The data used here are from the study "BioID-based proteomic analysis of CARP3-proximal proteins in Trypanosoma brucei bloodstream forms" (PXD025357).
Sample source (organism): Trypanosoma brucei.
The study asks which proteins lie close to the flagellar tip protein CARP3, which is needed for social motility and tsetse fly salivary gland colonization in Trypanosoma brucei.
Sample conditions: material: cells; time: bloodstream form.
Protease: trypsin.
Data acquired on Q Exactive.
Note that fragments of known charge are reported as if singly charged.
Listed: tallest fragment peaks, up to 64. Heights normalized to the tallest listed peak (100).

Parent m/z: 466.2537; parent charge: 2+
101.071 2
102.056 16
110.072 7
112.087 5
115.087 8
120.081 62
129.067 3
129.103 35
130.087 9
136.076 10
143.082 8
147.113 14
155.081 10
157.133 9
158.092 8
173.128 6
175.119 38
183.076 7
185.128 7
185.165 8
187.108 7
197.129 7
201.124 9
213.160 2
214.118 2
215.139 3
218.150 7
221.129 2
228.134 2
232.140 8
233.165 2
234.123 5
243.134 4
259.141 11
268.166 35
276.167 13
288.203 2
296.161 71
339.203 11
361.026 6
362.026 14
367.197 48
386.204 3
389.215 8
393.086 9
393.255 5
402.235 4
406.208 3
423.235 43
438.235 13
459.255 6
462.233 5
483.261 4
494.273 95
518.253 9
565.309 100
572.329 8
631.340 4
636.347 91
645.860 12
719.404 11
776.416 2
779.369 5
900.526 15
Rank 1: [Gln->pyro-Glu]-QAIAAAFTR
Conf.: 0.99
Not ruled out: none
Mods: cyclisation to pyroglutamate on the N-terminus
Calculated monoisotopic mass: 930.4923 Da
Measured neutral mass: 930.493 Da
Residues the ladder does not order: Q1-A2
Assigned peaks: 565.309 = y5, 494.273 = y4, 636.347 = y6, 296.161 = b3, 120.081 = imm F, 367.197 = b4, 423.235 = y3, 175.119 = y1, 268.166 = a3, 276.167 = y2, 438.235 = b5, 259.141 = y2-17, 339.203 = a4, 155.081 = a2, 157.133 = internal-AI-28, 115.087 = internal-AA-28, 158.092 = y1-17, 143.082 = internal-AA, 185.128 = internal-AI, 183.076 = b2, 112.087 = imm R-17, 406.208 = y3-17, 101.071 = imm Q, 214.118 = internal-AAA